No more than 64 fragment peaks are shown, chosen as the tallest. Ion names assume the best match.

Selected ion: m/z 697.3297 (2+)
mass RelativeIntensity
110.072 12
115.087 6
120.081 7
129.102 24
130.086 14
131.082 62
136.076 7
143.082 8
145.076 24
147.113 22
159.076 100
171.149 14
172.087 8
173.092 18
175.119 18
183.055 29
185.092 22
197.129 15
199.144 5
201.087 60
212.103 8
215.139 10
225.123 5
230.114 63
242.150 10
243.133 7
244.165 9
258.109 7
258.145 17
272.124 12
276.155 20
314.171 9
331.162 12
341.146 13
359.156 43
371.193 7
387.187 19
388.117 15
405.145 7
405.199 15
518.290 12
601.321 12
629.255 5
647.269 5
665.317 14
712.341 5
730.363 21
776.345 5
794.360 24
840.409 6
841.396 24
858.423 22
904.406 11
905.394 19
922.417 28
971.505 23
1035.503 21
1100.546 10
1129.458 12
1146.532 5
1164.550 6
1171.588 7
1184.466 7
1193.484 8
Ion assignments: 147.113 is y1 +K, 276.155 is y2 +E, 405.199 is y3 +E, 665.317 is y5 +M(+15.99)I, 794.360 is y6 +E, 922.417 is y7 +Q, 1035.503 is y8 +I, 1164.550 is y9 +E, 159.076 is b2 +SA, 230.114 is b3 +A, 359.156 is b4 +E, 129.102 is y1-18, 130.086 is y1-17, 258.145 is y2-18, 387.187 is y3-18, 601.321 is y5-64, 730.363 is y6-64, 776.345 is y6-18, 858.423 is y7-64, 904.406 is y7-18, 905.394 is y7-17, 971.505 is y8-64, 1100.546 is y9-64, 1146.532 is y9-18, 1171.588 is y10-64, 212.103 is b3-18, 341.146 is b4-18, 131.082 is a2, 331.162 is a4, 115.087 is internal AA-28, 143.082 is internal AA, 173.092 is internal AE-28, 201.087 is internal AE, 215.139 is internal EI-28, 225.123 is internal EI-18, 242.150 is internal IQ, 243.133 is internal EI, 258.109 is internal QE, 272.124 is internal AAE, 314.171 is internal AEI, 371.193 is internal EIQ, 405.145 is internal QEM(+15.99)
ID: SAAEIQEM(+15.99)IEEK
Confidence in the match: firm
Mods: oxidation on M8
Elemental formula: C57H96N14O24S
Precursor mass error: +0.4 ppm
Residues the ladder does not order: S1-A2, M8-I9

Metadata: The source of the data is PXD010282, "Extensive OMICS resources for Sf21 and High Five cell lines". Organisms in this study: Spodoptera frugiperda and Trichoplusia ni. Sample conditions: strain: Sf21; material: cells; extract: tryptic peptides, high pH reversed-phase prefractionated; method: MaxQuant Andromeda peak list, HCD FTMS. Digested with trypsin. Fragment peaks have been charge-reduced to 1+ wherever their charge could be determined.